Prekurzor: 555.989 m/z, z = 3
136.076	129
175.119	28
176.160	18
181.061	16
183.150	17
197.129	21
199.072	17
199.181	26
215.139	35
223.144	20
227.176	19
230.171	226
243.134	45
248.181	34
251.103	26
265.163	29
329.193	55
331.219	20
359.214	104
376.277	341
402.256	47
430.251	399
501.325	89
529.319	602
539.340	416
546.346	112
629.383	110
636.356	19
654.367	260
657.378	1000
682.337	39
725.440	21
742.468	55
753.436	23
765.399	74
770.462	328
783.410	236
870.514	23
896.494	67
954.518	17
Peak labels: 376.277 y1, 539.340 y2, 654.367 y3, 783.410 y4, 896.494 y5, 359.214 b1, 430.251 b2, 529.319 b3, 657.378 b4, 770.462 b5, 636.356 y3-H2O, 765.399 y4-H2O, 753.436 b5-NH3, 331.219 a1, 402.256 a2, 501.325 a3, 629.383 a4, 742.468 a5, 199.181 internal-LL-CO, 215.139 internal-LE-CO, 227.176 internal-LL, 243.134 internal-LE, 136.076 imm(Y), 230.171 tag ion
Candidate: (+229.16)-EAVQLLEDYK(+229.16) (0.99)
Mods: a TMT 6/10/11-plex tag on the N-terminus and a TMT 6/10/11-plex tag on K10 | Monoisotopic mass: 1664.9391 Da | Bond coverage: 9 of 9 | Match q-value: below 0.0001 | From protein: Sideroflexin-5 (Sfxn5, Q925N0) | Measured neutral mass: 1664.945 Da

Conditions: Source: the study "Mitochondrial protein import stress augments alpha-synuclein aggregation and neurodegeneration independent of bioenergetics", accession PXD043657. The specimen is from Mus musculus. Sample details: material: spinal cord, Triton X-100 insoluble fraction; extract: 0.5% Triton X-100 insoluble fraction. Digestion enzyme: trypsin. The experiment used Orbitrap Fusion Lumos as its mass spectrometer.